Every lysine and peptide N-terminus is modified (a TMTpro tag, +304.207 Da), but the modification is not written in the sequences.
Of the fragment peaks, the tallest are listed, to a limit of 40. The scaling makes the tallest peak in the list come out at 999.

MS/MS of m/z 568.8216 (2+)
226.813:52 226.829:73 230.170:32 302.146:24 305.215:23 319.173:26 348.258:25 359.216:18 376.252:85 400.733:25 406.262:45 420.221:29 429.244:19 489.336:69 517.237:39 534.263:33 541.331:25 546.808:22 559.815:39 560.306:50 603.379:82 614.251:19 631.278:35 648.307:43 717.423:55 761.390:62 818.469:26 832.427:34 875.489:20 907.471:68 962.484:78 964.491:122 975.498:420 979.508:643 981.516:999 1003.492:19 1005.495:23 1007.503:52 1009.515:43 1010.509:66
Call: AINNTGSR [99%]
Theoretical neutral mass: 1135.6270 Da | Bonds covered: 6 of 7 | Neutral mass: 1135.629 Da
What each peak is: 302.146 y3-NH3, 305.215 tag ion, 319.173 y3, 348.258 a1, 376.252 b1, 420.221 y4, 489.336 b2, 517.237 y5-NH3, 534.263 y5, 559.815 parent-H2O 2+, 560.306 parent-NH3 2+, 603.379 b3, 631.278 y6-NH3, 648.307 y6, 717.423 b4, 761.390 y7, 818.469 b5, 875.489 b6

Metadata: The protein sample was treated with trypsin for digestion. Which instrument? Orbitrap Fusion Lumos.